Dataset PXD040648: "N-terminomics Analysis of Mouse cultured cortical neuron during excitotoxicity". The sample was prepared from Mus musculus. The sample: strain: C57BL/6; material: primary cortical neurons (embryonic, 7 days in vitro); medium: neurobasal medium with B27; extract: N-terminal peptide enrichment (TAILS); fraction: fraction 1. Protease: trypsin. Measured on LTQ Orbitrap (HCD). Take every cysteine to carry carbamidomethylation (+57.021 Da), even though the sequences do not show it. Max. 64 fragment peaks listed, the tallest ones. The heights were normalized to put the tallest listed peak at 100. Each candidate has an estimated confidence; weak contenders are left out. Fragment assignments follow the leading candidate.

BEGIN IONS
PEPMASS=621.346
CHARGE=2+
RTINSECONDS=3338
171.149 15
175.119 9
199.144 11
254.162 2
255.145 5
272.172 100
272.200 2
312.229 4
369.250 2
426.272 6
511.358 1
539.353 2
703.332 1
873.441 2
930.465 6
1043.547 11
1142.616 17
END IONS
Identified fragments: 272.172 y2, 1142.616 y11, 171.149 a2, 199.144 b2, 1043.547 y10, 175.119 y1, 426.272 b5, 930.465 y9, 255.145 y2-NH3, 312.229 b3, 369.250 b4, 254.162 y2-H2O, 539.353 b6, 873.441 y8, 703.332 y6, 511.358 a6
Call: (+28.03)-AVLGGLSQTDPR (probable)
Chemical formula: C53H92N16O18
Explained intensity: 99%
Backbone bonds with an ion: 8 of 11
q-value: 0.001
Protein's organism: Mus musculus
Precursor neutral mass: 1240.677 Da
Residues the ladder does not order: S7-D10